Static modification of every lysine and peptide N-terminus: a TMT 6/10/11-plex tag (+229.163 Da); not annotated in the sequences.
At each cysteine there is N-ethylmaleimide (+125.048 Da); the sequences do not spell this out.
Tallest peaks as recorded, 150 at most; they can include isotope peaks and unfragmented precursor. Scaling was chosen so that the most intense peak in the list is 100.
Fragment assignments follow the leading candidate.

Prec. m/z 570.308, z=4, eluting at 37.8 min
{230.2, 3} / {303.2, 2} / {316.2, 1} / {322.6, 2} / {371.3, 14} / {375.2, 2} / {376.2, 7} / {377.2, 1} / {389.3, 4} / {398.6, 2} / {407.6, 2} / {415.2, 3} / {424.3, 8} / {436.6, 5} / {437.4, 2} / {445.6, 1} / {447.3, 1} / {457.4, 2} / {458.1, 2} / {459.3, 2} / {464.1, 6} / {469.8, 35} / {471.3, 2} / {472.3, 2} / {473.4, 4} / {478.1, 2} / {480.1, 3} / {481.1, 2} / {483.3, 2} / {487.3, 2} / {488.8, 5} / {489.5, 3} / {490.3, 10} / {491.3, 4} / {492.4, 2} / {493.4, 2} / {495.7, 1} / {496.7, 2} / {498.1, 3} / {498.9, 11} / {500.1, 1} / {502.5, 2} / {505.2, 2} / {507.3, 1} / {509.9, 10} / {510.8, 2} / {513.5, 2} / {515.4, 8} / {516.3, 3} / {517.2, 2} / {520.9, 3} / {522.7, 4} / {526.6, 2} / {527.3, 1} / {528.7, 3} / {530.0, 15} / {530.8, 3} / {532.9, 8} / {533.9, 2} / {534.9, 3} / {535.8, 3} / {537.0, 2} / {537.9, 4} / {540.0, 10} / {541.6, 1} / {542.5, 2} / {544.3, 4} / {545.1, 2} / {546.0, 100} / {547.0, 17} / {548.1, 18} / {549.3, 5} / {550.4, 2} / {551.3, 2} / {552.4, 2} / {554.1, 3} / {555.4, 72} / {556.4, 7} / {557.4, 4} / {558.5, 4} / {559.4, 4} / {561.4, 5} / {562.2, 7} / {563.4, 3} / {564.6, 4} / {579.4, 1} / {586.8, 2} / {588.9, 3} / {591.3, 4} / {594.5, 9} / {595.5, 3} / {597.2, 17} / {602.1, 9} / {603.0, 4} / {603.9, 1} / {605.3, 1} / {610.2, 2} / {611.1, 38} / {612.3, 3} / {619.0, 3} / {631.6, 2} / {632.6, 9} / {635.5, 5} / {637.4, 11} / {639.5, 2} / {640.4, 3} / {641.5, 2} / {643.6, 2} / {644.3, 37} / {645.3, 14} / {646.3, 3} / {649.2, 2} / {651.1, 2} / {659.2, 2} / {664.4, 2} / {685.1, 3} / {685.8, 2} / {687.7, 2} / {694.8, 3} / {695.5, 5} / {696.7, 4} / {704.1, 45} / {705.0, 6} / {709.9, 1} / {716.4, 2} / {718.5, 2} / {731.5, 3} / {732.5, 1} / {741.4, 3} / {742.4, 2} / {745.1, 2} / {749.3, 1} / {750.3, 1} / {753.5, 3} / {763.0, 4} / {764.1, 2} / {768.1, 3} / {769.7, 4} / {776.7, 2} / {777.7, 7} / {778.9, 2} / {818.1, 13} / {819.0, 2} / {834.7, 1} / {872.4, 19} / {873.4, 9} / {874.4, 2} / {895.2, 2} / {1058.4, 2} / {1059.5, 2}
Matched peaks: 376.2 [y1], 490.3 [y2], 611.1 [y6(2+)], 704.1 [y7(2+)], 469.8 [y7(3+)], 818.1 [y9(2+)], 546.0 [y9(3+)], 515.4 [b3], 644.3 [b4], 741.4 [b5], 371.3 [b5(2+)], 872.4 [b6], 530.0 [b7(2+)], 594.5 [b8(2+)], 602.1 [y6-H2O(2+)], 377.2 [y1 isotope], 491.3 [y2 isotope], 516.3 [b3 isotope], 645.3 [b4 isotope], 742.4 [b5 isotope], 873.4 [b6 isotope]
Interpretation: DGIEPMWEDEKNK
How sure: 0.99
Next best: none close
PTMs: only the fixed ones | Formula: C92[13C]12H163N20[15N]3O31S | Calculated mass: 2277.1920 Da | Protein: Eukaryotic translation initiation factor 4E (Eif4e, P63073) | Protein positions: 96-108 | Protein's organism: Mus musculus

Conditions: Sample source (organism): Mus musculus. The proteins were cleaved with trypsin. Fragmentation was carried out by CID, with LTQ Orbitrap Velos as the instrument. Low-resolution MS/MS; allow 0.5 m/z on fragment masses.